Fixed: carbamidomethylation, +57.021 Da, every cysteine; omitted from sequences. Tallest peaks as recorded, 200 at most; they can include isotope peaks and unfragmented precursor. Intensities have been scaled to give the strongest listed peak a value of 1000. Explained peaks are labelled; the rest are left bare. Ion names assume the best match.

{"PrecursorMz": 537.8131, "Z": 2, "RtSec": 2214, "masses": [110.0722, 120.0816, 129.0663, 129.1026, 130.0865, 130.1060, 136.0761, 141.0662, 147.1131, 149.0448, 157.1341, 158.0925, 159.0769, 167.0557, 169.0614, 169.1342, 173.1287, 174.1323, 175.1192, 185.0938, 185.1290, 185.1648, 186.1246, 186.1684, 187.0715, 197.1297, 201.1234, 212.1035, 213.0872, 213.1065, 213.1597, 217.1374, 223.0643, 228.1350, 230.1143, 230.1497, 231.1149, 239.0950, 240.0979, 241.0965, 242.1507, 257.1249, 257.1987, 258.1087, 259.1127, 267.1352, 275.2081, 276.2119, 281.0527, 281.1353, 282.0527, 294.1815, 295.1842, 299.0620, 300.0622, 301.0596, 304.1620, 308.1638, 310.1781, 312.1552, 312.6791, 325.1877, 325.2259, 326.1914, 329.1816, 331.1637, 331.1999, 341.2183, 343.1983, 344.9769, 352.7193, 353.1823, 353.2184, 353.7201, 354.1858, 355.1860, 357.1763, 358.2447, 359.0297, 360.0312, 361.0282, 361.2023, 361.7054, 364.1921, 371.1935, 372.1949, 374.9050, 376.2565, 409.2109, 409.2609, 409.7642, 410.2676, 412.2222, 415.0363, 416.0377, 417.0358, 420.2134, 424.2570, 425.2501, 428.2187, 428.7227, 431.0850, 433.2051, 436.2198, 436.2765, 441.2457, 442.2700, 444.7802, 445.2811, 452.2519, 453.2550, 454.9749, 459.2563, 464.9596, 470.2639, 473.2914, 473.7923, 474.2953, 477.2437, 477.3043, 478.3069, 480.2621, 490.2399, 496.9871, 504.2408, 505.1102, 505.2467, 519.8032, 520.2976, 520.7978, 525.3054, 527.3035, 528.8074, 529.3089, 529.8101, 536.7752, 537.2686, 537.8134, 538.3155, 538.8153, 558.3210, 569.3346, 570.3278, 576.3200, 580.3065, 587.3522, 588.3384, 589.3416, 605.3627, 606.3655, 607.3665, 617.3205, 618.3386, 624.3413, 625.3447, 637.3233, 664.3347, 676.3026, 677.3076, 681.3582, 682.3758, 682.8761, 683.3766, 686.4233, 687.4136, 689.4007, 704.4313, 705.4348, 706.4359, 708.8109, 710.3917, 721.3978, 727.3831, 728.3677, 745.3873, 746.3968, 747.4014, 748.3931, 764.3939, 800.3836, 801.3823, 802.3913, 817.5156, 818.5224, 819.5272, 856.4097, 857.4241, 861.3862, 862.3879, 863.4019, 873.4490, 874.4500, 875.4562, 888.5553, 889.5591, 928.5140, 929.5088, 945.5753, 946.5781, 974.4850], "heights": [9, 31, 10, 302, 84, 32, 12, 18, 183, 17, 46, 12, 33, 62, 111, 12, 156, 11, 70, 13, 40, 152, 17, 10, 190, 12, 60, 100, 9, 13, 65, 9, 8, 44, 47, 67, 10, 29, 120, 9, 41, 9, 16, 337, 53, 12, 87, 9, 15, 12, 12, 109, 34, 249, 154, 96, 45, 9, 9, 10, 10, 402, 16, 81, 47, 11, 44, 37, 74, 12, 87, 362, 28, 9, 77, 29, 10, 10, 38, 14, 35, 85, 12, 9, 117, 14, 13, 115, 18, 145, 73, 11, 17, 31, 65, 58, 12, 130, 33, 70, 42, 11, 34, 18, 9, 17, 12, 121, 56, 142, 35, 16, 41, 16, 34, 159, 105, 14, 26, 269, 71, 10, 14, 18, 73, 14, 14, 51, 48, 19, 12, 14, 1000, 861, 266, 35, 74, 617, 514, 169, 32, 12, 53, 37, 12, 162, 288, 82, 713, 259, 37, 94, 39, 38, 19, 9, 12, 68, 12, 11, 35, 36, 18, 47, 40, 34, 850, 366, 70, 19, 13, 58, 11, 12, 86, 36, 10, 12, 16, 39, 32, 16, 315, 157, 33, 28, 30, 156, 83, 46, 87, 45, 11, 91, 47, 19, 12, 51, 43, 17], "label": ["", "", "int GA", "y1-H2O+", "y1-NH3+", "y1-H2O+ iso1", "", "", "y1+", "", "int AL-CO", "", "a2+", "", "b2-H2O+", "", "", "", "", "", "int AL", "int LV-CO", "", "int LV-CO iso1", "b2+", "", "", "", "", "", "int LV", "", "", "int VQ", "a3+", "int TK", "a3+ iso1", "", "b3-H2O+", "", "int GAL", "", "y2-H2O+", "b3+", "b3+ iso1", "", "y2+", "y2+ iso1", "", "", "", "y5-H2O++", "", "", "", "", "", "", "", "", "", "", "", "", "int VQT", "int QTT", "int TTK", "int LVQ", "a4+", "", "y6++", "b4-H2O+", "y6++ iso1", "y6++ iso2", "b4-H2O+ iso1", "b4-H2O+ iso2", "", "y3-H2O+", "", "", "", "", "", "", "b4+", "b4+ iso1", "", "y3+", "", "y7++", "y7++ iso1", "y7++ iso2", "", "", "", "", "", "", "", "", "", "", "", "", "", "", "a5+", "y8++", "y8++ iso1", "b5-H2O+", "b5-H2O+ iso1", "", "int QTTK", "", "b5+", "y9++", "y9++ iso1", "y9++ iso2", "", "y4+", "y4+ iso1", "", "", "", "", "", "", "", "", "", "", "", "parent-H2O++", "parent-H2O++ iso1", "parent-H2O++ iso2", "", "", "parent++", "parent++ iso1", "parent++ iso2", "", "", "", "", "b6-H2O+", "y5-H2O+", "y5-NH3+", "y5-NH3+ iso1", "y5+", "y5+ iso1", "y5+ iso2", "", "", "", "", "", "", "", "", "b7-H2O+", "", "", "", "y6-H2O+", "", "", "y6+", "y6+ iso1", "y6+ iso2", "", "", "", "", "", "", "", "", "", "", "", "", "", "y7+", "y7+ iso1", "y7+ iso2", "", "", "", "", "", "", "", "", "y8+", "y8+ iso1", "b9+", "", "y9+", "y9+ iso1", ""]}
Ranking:
  EGALVQTTKK (prob. 99%)
Modifications: none
Calculated mass: 1073.6081 Da
Intensity explained: 72%
Backbone bonds with an ion: 9 of 9
Organism: Homo sapiens
Order taken from the database: none

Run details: The sample was prepared from Homo sapiens. Acquired with HCD fragmentation.